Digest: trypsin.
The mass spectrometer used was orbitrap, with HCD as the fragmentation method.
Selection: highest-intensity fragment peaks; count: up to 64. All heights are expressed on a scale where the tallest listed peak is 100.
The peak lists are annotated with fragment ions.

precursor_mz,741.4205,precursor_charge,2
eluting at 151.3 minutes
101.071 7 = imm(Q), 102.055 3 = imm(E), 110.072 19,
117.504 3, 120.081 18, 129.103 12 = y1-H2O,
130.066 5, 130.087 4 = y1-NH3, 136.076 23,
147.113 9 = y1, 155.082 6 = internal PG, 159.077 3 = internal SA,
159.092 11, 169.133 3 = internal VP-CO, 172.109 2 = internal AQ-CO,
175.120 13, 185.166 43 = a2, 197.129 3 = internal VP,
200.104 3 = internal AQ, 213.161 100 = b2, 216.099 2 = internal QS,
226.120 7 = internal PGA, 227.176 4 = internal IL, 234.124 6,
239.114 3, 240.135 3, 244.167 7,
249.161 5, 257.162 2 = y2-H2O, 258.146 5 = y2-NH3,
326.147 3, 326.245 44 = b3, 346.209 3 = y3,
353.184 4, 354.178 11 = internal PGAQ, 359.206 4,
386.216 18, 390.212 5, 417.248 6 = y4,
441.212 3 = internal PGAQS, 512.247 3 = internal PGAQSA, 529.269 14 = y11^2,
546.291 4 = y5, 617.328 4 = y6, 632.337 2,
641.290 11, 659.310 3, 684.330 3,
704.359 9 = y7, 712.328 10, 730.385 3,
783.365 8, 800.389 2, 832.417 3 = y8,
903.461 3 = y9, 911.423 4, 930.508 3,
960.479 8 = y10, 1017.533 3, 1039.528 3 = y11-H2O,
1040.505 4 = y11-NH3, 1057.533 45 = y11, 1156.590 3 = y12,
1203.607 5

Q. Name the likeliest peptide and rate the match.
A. VILVPGAQSAEAAQK
Estimated probability: 99%

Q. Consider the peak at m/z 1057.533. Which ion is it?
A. m/z 1057.533 represents y11, namely the last 11 residues (PGAQSAEAAQK), charge 1+.

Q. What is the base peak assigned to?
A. The peak at m/z 213.161 belongs to b2, i.e. the first 2 residues (VI), charge 1+.

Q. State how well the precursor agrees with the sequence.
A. +1.0 ppm, based on a calculated m/z of 741.4197.

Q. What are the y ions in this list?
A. y1, y3, y4, y5, y6, y7, y8, y9, y10, y11 and y12.